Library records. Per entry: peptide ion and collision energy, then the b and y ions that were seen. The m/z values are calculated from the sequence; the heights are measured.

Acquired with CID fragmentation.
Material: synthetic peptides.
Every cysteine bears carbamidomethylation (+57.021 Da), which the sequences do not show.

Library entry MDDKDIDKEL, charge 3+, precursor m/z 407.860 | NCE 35
132.102 ... 71 [y1], 195.123 ... 8 [y3++], 245.602 ... 31 [b4++],
247.075 ... 221 [b2], 252.637 ... 12 [y4++], 261.145 ... 65 [y2],
303.115 ... 109 [b5++], 309.179 ... 63 [y5++], 359.657 ... 120 [b6++],
362.102 ... 35 [b3], 366.692 ... 38 [y6++], 389.239 ... 190 [y3],
417.171 ... 29 [b7++], 430.740 ... 172 [y7++], 481.218 ... 48 [b8++],
488.253 ... 2009 [y8++], 490.197 ... 267 [b4], 504.266 ... 482 [y4],
545.740 ... 9999 [b9++], 545.767 ... 9999 [y9++], 605.224 ... 96 [b5],
617.350 ... 109 [y5], 718.308 ... 254 [b6], 732.377 ... 67 [y6],
833.335 ... 15 [b7], 860.472 ... 4 [y7], 961.430 ... 6 [b8]

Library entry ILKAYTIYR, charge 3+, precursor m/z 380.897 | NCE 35
169.595 ... 164 [y2++], 178.139 ... 1 [b3++], 213.657 ... 7 [b4++],
227.175 ... 2213 [b2], 276.661 ... 3 [y4++], 295.189 ... 459 [b5++],
338.182 ... 9999 [y2], 355.270 ... 154 [b3], 358.192 ... 116 [y5++],
393.711 ... 1532 [y6++], 426.307 ... 98 [b4], 451.266 ... 4606 [y3],
457.758 ... 127 [y7++], 483.787 ... 32 [b8++], 552.314 ... 1277 [y4],
589.371 ... 714 [b5], 690.419 ... 2502 [b6], 715.377 ... 194 [y5],
786.414 ... 921 [y6], 803.503 ... 126 [b7], 914.509 ... 2 [y7]

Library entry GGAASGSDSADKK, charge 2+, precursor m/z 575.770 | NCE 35
257.124 ... 1880 [b4], 275.208 ... 2693 [y2], 344.156 ... 1028 [b5],
390.235 ... 547 [y3], 401.178 ... 767 [b6], 461.272 ... 4785 [y4],
483.230 ... 3869 [y10++], 488.210 ... 481 [b7], 502.718 ... 1061 [b12++],
518.749 ... 1097 [y11++], 547.260 ... 9999 [y12++], 548.304 ... 9687 [y5],
603.237 ... 1756 [b8], 663.331 ... 1577 [y6], 690.269 ... 1135 [b9],
750.363 ... 2126 [y7], 761.306 ... 1760 [b10], 807.384 ... 3711 [y8],
876.333 ... 1017 [b11], 894.416 ... 5390 [y9], 965.453 ... 950 [y10],
1004.428 ... 3960 [b12], 1093.512 ... 475 [y12]

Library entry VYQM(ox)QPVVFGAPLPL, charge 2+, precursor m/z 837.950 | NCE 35
263.139 ... 13 [b2], 342.239 ... 42 [y3], 391.198 ... 67 [b3],
439.292 ... 1339 [y4], 510.329 ... 323 [y5], 538.233 ... 185 [b4],
567.350 ... 1870 [y6], 666.292 ... 1310 [b5], 714.419 ... 9613 [y7],
763.344 ... 427 [b6], 813.487 ... 1647 [y8], 862.413 ... 1368 [b7],
912.555 ... 72 [y9], 961.481 ... 9999 [b8], 1009.608 ... 2051 [y10],
1108.550 ... 3833 [b9], 1137.667 ... 251 [y11], 1165.571 ... 436 [b10],
1236.608 ... 2323 [b11], 1284.702 ... 117 [y12], 1333.661 ... 95 [b12],
1412.761 ... 5 [y13], 1446.745 ... 3144 [b13]

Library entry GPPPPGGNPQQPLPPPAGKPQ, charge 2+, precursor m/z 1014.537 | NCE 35
349.187 ... 84 [b4], 372.224 ... 48 [y3], 429.246 ... 118 [y4],
446.240 ... 53 [b5], 500.283 ... 54 [y5], 501.293 ... 18 [y10++],
503.261 ... 144 [b6], 560.283 ... 156 [b7], 565.322 ... 9 [y11++],
597.336 ... 163 [y6], 629.351 ... 68 [y12++], 674.326 ... 298 [b8],
694.388 ... 490 [y7], 734.899 ... 9 [y14++], 763.410 ... 8 [y15++],
771.378 ... 62 [b9], 791.441 ... 3899 [y8], 840.447 ... 465 [y17++],
888.973 ... 402 [y18++], 892.976 ... 26 [b19++], 899.437 ... 242 [b10],
904.525 ... 94 [y9], 937.500 ... 9999 [y19++], 941.502 ... 177 [b20++],
986.026 ... 129 [y20++], 1001.578 ... 428 [y10], 1027.496 ... 510 [b11],
1124.548 ... 73 [b12], 1129.636 ... 81 [y11], 1237.632 ... 3161 [b13],
1257.695 ... 32 [y12], 1334.685 ... 273 [b14], 1354.748 ... 999 [y13],
1431.738 ... 78 [b15], 1468.791 ... 167 [y14], 1525.812 ... 110 [y15],
1528.791 ... 28 [b16], 1582.834 ... 77 [y16], 1599.828 ... 169 [b17],
1656.849 ... 77 [b18], 1679.886 ... 270 [y17], 1776.939 ... 458 [y18],
1784.944 ... 133 [b19], 1873.992 ... 239 [y19]

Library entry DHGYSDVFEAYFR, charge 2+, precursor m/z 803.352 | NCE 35
253.093 ... 2759 [b2], 310.115 ... 1618 [b3], 322.187 ... 643 [y2],
338.122 ... 13 [b6++], 387.656 ... 71 [b7++], 461.190 ... 71 [b8++],
466.237 ... 52 [y7++], 473.178 ... 1384 [b4], 485.251 ... 1321 [y3],
556.288 ... 2466 [y4], 560.210 ... 711 [b5], 561.230 ... 230 [b10++],
567.267 ... 111 [y9++], 642.762 ... 125 [b11++], 675.237 ... 1800 [b6],
677.309 ... 202 [y11++], 685.330 ... 1860 [y5], 716.296 ... 372 [b12++],
774.305 ... 2428 [b7], 832.399 ... 4311 [y6], 921.374 ... 1158 [b8],
931.467 ... 3159 [y7], 1046.494 ... 2479 [y8], 1050.416 ... 1357 [b9],
1121.453 ... 999 [b10], 1133.526 ... 6782 [y9], 1284.517 ... 567 [b11],
1296.589 ... 2446 [y10], 1353.611 ... 9999 [y11], 1431.585 ... 313 [b12],
1490.670 ... 4 [y12]

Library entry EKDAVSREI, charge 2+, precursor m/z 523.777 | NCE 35
252.642 ... 17 [y4++], 258.145 ... 651 [b2], 261.145 ... 99 [y2],
272.142 ... 144 [b5++], 373.172 ... 1379 [b3], 393.709 ... 94 [b7++],
395.209 ... 165 [y7++], 417.246 ... 982 [y3], 444.209 ... 624 [b4],
458.230 ... 3232 [b8++], 459.256 ... 3147 [y8++], 504.278 ... 9999 [y4],
543.277 ... 702 [b5], 603.346 ... 4223 [y5], 630.309 ... 148 [b6],
674.383 ... 3476 [y6], 786.410 ... 671 [b7], 789.410 ... 8534 [y7],
915.453 ... 230 [b8], 917.505 ... 20 [y8]

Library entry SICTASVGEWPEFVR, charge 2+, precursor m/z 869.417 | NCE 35
274.187 ... 130 [y2], 361.154 ... 223 [b3], 421.256 ... 500 [y3],
462.202 ... 146 [b4], 510.251 ... 41 [y8++], 533.239 ... 380 [b5],
550.298 ... 288 [y4], 603.301 ... 187 [y10++], 620.271 ... 290 [b6],
647.351 ... 8266 [y5], 689.344 ... 94 [y12++], 719.339 ... 754 [b7],
769.359 ... 2290 [y13++], 776.361 ... 804 [b8], 833.430 ... 5488 [y6],
905.403 ... 1039 [b9], 962.473 ... 1505 [y7], 1019.495 ... 9999 [y8],
1091.483 ... 2396 [b10], 1118.563 ... 1294 [y9], 1188.535 ... 142 [b11],
1205.595 ... 2854 [y10], 1276.632 ... 403 [y11], 1317.578 ... 237 [b12],
1377.680 ... 511 [y12], 1464.646 ... 393 [b13], 1537.710 ... 155 [y13],
1563.715 ... 590 [b14]

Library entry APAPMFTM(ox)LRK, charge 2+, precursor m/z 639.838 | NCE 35
240.134 ... 518 [b3], 303.214 ... 176 [y2], 337.187 ... 82 [b4],
406.228 ... 213 [y6++], 416.298 ... 324 [y3], 468.228 ... 289 [b5],
471.749 ... 305 [y7++], 520.275 ... 9999 [y8++], 555.794 ... 3933 [y9++],
563.333 ... 345 [y4], 566.786 ... 927 [b10++], 604.320 ... 1592 [y10++],
615.296 ... 771 [b6], 664.381 ... 696 [y5], 716.344 ... 133 [b7],
811.449 ... 992 [y6], 863.379 ... 227 [b8], 942.490 ... 472 [y7],
976.463 ... 330 [b9], 1039.543 ... 2431 [y8], 1110.580 ... 958 [y9],
1132.564 ... 240 [b10], 1207.633 ... 42 [y10]

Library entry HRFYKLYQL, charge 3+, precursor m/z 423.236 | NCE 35
132.102 ... 1937 [y1], 147.587 ... 256 [b2++], 221.121 ... 190 [b3++],
260.160 ... 341 [y2], 294.167 ... 720 [b2], 302.653 ... 470 [b4++],
332.705 ... 68 [y5++], 366.701 ... 2390 [b5++], 414.237 ... 6982 [y6++],
423.224 ... 413 [y3], 423.243 ... 413 [b6++], 441.236 ... 287 [b3],
487.771 ... 363 [y7++], 504.774 ... 4709 [b7++], 536.308 ... 3257 [y4],
568.804 ... 9999 [b8++], 604.299 ... 1666 [b4], 664.403 ... 139 [y5],
732.394 ... 503 [b5], 827.466 ... 121 [y6], 845.478 ... 214 [b6],
974.535 ... 59 [y7], 1008.541 ... 35 [b7]